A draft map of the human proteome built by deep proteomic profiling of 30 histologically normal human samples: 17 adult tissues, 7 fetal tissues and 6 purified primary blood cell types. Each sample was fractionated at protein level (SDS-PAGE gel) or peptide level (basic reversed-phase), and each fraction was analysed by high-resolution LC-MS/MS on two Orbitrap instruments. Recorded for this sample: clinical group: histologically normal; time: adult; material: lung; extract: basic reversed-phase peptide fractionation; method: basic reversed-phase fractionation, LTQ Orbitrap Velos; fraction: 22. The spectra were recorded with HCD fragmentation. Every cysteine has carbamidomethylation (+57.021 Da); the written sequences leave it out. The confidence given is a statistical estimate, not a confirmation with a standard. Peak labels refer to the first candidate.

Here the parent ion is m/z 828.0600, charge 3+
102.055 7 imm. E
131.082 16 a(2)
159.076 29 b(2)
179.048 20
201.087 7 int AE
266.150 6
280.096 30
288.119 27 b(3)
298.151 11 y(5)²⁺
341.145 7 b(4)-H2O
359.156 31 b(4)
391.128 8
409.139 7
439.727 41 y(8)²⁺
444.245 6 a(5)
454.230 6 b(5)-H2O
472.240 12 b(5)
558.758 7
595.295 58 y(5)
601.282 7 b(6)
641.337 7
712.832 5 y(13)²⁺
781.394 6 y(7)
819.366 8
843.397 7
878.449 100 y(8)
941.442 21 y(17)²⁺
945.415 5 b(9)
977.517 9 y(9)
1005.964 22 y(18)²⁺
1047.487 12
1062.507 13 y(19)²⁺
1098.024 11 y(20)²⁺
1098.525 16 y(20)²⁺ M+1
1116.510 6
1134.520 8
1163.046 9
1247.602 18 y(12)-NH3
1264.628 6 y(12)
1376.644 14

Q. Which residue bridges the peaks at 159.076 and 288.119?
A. The gap is 129.043, which matches glutamate (E), residue mass 129.043.

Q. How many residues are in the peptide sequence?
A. Number of residues: 23.

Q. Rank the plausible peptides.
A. SAEALESQELCGTEVPSVPEHGR
Confidence in the match: confident
Other candidates: -

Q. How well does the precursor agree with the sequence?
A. The calculated value is m/z 828.0553, and the resulting error is +5.6 ppm.

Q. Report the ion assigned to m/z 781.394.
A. mz=781.394; ion=y(7); description=the last 7 residues (SVPEHGR), charge 1+

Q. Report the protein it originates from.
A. Alpha-2-macroglobulin (A2M, P01023), residues 873 to 895.